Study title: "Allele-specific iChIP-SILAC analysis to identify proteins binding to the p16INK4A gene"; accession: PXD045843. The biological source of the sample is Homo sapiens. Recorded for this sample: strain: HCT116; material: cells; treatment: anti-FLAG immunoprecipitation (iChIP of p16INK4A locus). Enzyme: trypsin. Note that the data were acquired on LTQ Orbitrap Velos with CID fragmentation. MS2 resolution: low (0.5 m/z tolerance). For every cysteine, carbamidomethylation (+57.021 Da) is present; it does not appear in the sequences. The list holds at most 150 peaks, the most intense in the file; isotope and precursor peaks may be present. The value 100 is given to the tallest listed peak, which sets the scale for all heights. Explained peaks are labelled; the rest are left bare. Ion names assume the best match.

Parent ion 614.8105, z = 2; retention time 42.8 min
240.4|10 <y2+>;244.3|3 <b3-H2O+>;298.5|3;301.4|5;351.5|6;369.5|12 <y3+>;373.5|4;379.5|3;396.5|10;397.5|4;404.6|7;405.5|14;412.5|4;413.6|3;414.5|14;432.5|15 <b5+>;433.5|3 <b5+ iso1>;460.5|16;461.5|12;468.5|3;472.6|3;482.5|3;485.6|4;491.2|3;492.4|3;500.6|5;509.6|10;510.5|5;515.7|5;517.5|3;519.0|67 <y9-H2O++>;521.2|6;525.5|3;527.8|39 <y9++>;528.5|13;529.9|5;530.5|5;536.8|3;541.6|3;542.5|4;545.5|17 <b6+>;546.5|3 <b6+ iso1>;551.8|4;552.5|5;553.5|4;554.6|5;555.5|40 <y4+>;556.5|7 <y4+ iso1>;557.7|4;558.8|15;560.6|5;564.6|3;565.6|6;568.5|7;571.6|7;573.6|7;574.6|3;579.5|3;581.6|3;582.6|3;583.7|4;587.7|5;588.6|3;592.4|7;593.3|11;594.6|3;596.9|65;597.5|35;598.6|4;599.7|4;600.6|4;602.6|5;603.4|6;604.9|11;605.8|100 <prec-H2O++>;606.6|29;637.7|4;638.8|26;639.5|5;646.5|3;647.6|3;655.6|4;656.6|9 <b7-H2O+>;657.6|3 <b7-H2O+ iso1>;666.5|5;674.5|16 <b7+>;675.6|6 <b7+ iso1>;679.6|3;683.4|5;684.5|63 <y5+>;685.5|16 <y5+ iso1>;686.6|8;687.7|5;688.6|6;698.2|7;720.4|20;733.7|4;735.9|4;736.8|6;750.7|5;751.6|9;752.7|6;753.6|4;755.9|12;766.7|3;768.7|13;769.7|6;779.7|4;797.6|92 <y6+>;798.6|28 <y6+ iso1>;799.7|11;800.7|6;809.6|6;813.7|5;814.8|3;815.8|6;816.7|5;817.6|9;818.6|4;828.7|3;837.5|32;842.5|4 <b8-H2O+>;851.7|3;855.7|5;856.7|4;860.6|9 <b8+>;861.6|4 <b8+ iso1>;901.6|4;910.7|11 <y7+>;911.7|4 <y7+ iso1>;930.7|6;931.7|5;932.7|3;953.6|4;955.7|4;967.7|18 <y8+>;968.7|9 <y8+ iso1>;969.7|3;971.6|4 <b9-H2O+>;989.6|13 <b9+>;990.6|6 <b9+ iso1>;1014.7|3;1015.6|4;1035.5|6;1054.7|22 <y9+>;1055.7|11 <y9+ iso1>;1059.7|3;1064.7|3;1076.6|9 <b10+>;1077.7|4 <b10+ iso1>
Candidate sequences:
* SSSGLLEWESK[+6.0201] (near certain)
Matched intensity: 46%; Cleavages seen: 9 of 10; Source protein: Heterogeneous nuclear ribonucleoprotein L (HNRNPL, P14866); Location: 542-552; Protein's organism: Homo sapiens